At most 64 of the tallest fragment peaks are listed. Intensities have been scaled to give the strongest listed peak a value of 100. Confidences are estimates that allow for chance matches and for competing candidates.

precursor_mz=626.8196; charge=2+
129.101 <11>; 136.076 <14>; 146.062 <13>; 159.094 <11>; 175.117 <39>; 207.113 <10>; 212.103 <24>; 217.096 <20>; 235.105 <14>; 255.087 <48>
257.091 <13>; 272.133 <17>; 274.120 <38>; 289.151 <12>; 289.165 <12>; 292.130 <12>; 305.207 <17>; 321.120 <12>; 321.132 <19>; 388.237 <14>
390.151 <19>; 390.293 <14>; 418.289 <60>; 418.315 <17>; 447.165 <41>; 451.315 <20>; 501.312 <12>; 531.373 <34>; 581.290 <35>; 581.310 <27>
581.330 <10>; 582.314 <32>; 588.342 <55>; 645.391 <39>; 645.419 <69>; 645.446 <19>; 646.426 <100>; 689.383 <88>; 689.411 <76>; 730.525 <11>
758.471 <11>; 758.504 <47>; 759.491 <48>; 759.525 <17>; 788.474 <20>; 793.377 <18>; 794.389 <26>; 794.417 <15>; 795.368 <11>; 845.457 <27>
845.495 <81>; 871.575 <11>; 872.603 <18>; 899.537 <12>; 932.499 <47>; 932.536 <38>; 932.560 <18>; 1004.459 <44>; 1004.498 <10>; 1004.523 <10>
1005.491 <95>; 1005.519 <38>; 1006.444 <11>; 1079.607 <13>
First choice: (ac)-MFSGVTSLVNR [0.99]
Calculated mass: 1251.6282 Da; Precursor error: -2.8 ppm; Cleavages seen: 9 of 10; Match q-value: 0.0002; Neutral mass: 1251.625 Da
Peaks accounted for: 175.117 -> y1+, 289.165 -> y2+, 388.237 -> y3+, 501.312 -> y4+, 588.342 -> y5+, 689.383 -> y6+, 788.474 -> y7+, 845.495 -> y8+, 932.499 -> y9+, 321.132 -> b2+, 272.133 -> y2-NH3+, 390.151 -> b3-H2O+, 447.165 -> b4-H2O+, 146.062 -> a1+, 274.120 -> FSG-H2O internal, 292.130 -> FSG internal

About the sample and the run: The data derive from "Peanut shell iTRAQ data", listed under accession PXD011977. Taxonomy: Arachis hypogaea. Experimental condition: run type: fraction series; material: shell; extract: high-pH reversed-phase peptide fraction; itraq channels: mixed treatment conditions. Proteins were cut into peptides with trypsin. Acquisition instrument: TripleTOF 5600.